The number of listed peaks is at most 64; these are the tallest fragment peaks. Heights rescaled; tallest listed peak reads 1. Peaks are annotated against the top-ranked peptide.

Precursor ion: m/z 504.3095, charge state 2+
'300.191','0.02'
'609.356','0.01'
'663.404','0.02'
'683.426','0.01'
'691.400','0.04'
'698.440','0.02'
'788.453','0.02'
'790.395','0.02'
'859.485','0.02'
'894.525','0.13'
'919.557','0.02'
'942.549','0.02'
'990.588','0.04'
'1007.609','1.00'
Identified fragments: [(300.191, "y3"), (683.426, "y6"), (609.356, "b5"), (919.557, "y8-NH3"), (691.400, "b6-NH3"), (788.453, "b7-NH3"), (859.485, "b8-NH3"), (1007.609, "precursor")]
Sequence: APRQRVPAL
Assignment confidence: good, 90%
Runners-up: none in contention
PTMs: none
Formula: C44H78N16O11
Precursor mass error: +0.8 ppm
Share of listed intensity explained: 83%
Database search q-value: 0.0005
Protein's organism: Homo sapiens
Observed mass: 1006.604 Da

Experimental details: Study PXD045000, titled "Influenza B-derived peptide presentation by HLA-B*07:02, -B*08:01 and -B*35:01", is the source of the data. Organism(s): Homo sapiens. Sample conditions: strain: C1R.B*07:02; material: B-lymphoblastoid cells; genotype: transfected with HLA-B*07:02; treatment: uninfected; extract: HLA class I peptides immunopurified with W6/32 antibody; fraction: pool 3. No protease digestion was performed before the peptides were measured. Instrument used: Q Exactive.